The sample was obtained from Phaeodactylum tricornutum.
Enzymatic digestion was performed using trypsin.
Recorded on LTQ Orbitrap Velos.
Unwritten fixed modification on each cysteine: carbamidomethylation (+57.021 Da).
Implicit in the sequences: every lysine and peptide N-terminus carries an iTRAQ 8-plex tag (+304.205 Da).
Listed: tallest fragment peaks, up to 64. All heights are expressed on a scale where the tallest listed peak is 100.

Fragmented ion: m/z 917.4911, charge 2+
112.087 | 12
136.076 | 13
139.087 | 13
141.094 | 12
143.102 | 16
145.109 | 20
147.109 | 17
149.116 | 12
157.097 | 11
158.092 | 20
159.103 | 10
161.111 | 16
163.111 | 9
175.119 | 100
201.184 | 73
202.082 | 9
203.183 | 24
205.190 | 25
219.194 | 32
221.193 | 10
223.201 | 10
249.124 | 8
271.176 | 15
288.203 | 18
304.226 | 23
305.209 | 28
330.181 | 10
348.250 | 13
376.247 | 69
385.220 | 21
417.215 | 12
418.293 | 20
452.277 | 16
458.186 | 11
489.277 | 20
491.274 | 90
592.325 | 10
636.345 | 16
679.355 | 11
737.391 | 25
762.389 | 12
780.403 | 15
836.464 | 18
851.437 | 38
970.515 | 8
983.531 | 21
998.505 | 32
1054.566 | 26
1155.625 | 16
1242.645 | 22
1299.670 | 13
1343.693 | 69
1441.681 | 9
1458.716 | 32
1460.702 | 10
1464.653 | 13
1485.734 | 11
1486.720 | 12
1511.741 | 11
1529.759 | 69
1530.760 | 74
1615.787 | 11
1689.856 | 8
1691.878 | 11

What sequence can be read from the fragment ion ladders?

The 2+ precursor at m/z 917.4911 corresponds to a neutral mass of 1832.968 Da.

y fragments, read from the C-terminus, starting with one water and one proton (19.018):
y1 175.119: +156.101 = R
y2 288.203: +113.084 = L/I
y4 489.277: +201.074 = maybe N + S; order not shown
y5 636.345: +147.068 = F
y6 737.391: +101.046 = T
y7 836.464: +99.073 = V
y8 983.531: +147.067 = F
y9 1054.566: +71.035 = A
y10 1155.625: +101.059 = T
y11 1242.645: +87.020 = S
y12 1343.693: +101.048 = T
y13 1458.716: +115.023 = D
From the last y ion up to MH+: 375.26 = A with the terminal +304.21

b ladder (N-terminus first), start = proton (1.007):
b1 376.247: +375.240 = A with the terminal +304.21
b2 491.274: +115.027 = D
b3 592.325: +101.051 = T
b4 679.355: +87.030 = S
b5 780.403: +101.048 = T
b6 851.437: +71.034 = A
b7 998.505: +147.068 = F

Sequence with mass gaps: ADTSTAFVTF<gap 201.074>LR. Any L could be I.

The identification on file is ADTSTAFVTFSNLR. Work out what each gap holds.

201.074 = SN (calculated 201.075)
Total: 1832.958 Da calculated, 1832.968 Da from the precursor.

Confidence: 0.99
Peak labels: 175.119 y1, 491.274 b2, 1530.760 b12-NH3 M+1, 1529.759 b12-NH3, 376.247 b1, 1343.693 y12, 851.437 b6, 998.505 b7, 1458.716 y13, 1054.566 y9, 737.391 y6, 1242.645 y11, 385.220 y3-NH3, 983.531 y8, 158.092 y1-NH3, 489.277 y4, 836.464 y7, 288.203 y2, 1155.625 y10, 636.345 y5, 780.403 b5, 271.176 y2-NH3, 348.250 a1, 762.389 b5-H2O, 112.087 immonium R-NH3, 679.355 b4, 592.325 b3, 1441.681 y13-NH3, 202.082 internal SN, 249.124 internal TF, 970.515 a7